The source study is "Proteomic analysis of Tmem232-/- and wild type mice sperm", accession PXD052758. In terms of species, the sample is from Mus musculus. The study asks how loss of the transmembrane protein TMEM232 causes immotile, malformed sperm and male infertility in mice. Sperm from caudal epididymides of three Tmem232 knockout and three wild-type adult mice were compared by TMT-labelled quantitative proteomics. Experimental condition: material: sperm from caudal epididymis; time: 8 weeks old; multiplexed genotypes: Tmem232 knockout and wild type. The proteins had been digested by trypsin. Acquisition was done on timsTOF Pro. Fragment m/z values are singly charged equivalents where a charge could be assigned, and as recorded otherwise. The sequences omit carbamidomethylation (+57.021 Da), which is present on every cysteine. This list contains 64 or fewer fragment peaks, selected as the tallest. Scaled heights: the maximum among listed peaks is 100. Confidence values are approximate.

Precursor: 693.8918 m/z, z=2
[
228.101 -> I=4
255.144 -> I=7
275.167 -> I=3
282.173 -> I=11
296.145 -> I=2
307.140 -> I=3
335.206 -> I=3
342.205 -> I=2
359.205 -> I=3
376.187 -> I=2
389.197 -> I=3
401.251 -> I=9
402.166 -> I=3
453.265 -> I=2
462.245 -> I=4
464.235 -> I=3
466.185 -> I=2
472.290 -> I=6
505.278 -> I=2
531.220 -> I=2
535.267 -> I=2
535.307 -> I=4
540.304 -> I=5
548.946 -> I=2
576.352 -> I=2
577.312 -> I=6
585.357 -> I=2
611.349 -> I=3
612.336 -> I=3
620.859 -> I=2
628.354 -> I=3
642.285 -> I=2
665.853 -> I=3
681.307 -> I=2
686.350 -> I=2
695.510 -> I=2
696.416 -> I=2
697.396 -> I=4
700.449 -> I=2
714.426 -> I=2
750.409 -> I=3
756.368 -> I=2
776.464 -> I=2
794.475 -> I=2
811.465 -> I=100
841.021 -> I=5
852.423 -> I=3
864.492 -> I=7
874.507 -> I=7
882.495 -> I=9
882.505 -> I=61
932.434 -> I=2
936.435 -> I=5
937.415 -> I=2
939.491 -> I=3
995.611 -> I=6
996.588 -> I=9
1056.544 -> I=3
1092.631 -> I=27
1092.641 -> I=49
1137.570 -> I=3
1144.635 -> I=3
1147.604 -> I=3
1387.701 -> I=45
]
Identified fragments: 255.144 -> y2-NH3; 359.205 -> y3; 472.290 -> y4; 505.278 -> b4; 540.304 -> PELLS internal; 611.349 -> y11-H2O^2+; 696.416 -> y6-H2O; 697.396 -> y6-NH3; 714.426 -> y6; 811.465 -> y7; 864.492 -> y8-H2O; 882.505 -> y8; 1092.641 -> y10
Proposed peptide: FFPLAPELLSPR
Estimated probability: 99%
Other possibilities: n/a
Modifications: none | Molecular formula: C68H103N15O16 | Theoretical neutral mass: 1385.7707 Da | Precursor error: -1.2 ppm | Share of listed intensity explained: 52% | Order not shown by the fragments: P3-L4, E7-L8, S10-R12